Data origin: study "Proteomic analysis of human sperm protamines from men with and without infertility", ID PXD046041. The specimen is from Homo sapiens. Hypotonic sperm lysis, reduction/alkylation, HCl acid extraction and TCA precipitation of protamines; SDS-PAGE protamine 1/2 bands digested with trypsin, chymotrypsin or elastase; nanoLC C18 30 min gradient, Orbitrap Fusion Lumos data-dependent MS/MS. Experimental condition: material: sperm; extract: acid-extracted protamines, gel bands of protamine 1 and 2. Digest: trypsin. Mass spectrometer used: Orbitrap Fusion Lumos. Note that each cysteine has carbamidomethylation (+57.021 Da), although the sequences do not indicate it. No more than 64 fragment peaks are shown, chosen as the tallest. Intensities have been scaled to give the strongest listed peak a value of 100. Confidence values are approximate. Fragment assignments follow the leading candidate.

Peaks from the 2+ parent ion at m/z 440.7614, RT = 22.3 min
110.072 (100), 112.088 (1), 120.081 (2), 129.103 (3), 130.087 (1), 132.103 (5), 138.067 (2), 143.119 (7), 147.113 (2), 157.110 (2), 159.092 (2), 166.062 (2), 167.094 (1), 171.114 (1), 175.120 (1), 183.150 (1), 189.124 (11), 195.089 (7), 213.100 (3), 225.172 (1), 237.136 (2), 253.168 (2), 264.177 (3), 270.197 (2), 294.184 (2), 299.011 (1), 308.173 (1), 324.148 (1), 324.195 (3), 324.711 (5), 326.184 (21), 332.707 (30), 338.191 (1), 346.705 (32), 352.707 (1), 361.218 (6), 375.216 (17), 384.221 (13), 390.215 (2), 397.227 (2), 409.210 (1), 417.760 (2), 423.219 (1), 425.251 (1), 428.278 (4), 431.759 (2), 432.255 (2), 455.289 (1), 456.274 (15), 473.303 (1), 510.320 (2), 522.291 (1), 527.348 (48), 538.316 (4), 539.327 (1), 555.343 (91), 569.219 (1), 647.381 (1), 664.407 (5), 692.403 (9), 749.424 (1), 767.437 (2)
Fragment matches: H immonium 110.072, R-NH3 immonium 112.088, y1 132.103, W immonium 159.092, HG-CO internal 167.094, y2-H2O 171.114, y2 189.124, HG internal 195.089, VH internal 237.136, b2-NH3 253.168, b2 270.197, y3-H2O 308.173, y3 326.184, b5-NH3 2+ 338.191, b5 2+ 346.705, b6 2+ 375.216, WVH internal 423.219, y4 425.251, a3 428.278, p-H2O 2+ 431.759, p-NH3 2+ 432.255, b3 456.274, a4 527.348, b4-NH3 538.316, b4 555.343, a5 664.407, b5 692.403, b6 749.424
Match: RLWVHGL, 0.95
Elemental formula: C42H65N13O8
Error: +0.4 ppm
Matched intensity: 78%
Cleavages seen: 5 of 6